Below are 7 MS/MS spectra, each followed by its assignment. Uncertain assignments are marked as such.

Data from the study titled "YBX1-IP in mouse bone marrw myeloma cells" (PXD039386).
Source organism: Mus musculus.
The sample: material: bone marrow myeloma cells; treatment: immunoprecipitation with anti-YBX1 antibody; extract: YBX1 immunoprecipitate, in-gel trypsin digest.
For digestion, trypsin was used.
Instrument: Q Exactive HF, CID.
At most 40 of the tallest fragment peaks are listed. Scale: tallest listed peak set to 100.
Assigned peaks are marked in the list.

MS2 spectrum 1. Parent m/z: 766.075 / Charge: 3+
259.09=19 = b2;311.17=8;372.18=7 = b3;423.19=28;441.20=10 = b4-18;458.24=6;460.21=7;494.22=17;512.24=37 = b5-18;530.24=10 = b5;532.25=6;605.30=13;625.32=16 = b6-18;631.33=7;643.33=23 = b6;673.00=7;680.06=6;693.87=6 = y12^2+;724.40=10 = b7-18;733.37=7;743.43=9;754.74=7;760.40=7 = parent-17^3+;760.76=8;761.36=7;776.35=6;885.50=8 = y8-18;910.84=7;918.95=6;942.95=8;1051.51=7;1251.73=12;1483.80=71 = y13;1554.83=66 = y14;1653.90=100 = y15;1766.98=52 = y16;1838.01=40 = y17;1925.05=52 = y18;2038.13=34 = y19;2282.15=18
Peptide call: EELSALVAPAFAH(cam)TSQVLIDK - 35%

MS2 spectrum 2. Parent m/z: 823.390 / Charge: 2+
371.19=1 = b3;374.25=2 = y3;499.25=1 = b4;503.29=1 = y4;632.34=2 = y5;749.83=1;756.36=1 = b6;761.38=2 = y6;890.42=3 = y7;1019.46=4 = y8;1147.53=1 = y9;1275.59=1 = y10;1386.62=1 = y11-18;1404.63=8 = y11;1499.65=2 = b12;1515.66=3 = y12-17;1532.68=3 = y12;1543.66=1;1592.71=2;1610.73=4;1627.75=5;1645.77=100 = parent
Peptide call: LQEQQEEEEEARK - 99%

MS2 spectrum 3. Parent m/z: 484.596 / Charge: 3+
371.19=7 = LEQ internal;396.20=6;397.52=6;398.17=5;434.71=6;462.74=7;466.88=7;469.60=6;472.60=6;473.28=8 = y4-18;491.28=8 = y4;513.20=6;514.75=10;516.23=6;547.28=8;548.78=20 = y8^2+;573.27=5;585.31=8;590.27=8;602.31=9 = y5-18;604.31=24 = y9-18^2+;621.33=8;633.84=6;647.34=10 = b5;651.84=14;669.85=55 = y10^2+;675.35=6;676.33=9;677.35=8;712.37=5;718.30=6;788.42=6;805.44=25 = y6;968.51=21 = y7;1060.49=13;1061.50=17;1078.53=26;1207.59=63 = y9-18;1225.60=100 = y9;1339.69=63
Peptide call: LLEQYK(cam)EESKK - 40%; alternatively LLEQYKE(cam)ESKK - 30%
Positional isomers that this scan does not fully resolve.

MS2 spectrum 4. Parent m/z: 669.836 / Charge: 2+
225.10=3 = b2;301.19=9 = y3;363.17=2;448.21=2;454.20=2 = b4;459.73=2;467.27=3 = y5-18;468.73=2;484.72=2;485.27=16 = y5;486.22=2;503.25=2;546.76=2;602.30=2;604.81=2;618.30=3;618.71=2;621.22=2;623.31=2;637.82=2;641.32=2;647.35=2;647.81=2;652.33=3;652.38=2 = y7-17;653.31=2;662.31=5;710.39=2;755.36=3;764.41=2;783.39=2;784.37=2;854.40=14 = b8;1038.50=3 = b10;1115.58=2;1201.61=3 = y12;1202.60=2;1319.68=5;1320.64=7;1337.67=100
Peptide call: HSTQTDLAPSPGK - 65%

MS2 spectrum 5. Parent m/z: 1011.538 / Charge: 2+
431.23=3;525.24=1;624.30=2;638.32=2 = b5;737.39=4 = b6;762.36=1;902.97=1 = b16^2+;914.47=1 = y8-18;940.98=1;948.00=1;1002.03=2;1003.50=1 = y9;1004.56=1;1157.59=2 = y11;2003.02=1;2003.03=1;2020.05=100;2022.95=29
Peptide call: IFVYDVKPGAEEQTQVAK - 90%

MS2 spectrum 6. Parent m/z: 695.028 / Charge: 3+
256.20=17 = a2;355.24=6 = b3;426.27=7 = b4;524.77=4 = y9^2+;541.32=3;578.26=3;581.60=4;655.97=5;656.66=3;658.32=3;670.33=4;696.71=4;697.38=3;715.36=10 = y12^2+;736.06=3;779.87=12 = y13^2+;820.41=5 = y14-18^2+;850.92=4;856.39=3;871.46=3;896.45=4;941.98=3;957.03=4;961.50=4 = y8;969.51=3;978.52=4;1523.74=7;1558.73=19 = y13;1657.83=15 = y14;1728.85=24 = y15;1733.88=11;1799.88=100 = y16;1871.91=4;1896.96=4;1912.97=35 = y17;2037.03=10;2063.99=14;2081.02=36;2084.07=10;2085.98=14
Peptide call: (cam)-LLAAVEAFYSPPSHDRPR - 35%

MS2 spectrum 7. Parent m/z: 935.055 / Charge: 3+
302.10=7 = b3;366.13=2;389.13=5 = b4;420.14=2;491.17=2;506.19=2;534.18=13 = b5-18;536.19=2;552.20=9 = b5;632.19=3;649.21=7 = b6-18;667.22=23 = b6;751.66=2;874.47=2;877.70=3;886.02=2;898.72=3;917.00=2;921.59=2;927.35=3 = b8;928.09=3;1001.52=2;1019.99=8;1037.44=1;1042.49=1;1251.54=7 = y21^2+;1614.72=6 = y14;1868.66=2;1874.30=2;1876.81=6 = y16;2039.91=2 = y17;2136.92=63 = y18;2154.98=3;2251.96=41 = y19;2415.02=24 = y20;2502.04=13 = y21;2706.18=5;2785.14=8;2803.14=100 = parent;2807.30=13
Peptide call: DGESYDPYDFSEAETQM(diox)PQVHTPK - 35%